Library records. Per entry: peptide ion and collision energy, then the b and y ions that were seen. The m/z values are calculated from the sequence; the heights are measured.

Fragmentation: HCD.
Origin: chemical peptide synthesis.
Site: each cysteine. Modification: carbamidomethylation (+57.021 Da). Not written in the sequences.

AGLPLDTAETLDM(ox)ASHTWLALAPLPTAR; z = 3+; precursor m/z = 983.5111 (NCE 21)
242.1499	7	b3
327.7003	1	y6^2+
339.2027	2	b4
444.2565	5	y4
452.2867	4	b5
511.8215	1	y10^2+
567.3137	5	b6
654.3933	100	y6
655.3850	29	y12^2+
668.3614	3	b7
723.9144	3	y13^2+
725.4304	34	y7
739.3985	3	b8
838.5145	16	y8
868.4411	2	b9
870.9091	2	b17^2+
876.4667	2	y16^2+
909.5516	18	y9
933.9802	6	y17^2+
963.9487	9	b18^2+
969.4888	2	b10
990.5222	3	y18^2+
1020.4908	14	b19^2+
1022.6357	8	y10
1041.0460	6	y19^2+
1056.0093	22	b20^2+
1082.5729	2	b11
1105.5674	7	y20^2+
1112.5514	18	b21^2+
1141.0859	6	y21^2+
1148.0699	30	b22^2+
1191.6097	6	y22^2+
1249.1232	7	y23^2+
1305.6653	3	y24^2+
1354.1917	13	y25^2+

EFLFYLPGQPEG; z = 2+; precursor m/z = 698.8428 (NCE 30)
205.0819	5	y2
277.1183	15	b2
302.1347	100	y3
390.2024	19	b3
430.1932	3	y4
537.2708	6	b4
584.2675	56	y6
697.3515	17	y7
700.3341	12	b5
813.4182	6	b6
1095.5509	3	b9

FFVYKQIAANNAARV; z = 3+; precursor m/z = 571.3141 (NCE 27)
118.0863	8	y1
274.1874	5	y2
295.1441	66	b2
322.6774	3	y6^2+
345.2245	21	y3
358.1959	3	y7^2+
394.2125	15	b3
407.2183	4	b6^2+
416.2616	23	y4
450.2565	8	y9^2+
463.7604	6	b7^2+
499.2789	3	b8^2+
514.2858	3	y10^2+
530.3045	37	y5
534.7975	2	b9^2+
557.2758	2	b4
578.3333	23	y11^2+
591.8190	3	b10^2+
644.3475	42	y6
648.8404	3	b11^2+
659.8649	51	y12^2+
684.3589	3	b12^2+
685.3708	4	b5
709.3992	100	y13^2+
715.3846	49	y7
782.9333	28	y14^2+
786.4217	32	y8
797.9281	11	b14^2+
813.4294	17	b6
899.5057	13	y9
926.5134	10	b7
997.5505	8	b8
1027.5643	15	y10
1068.5876	6	b9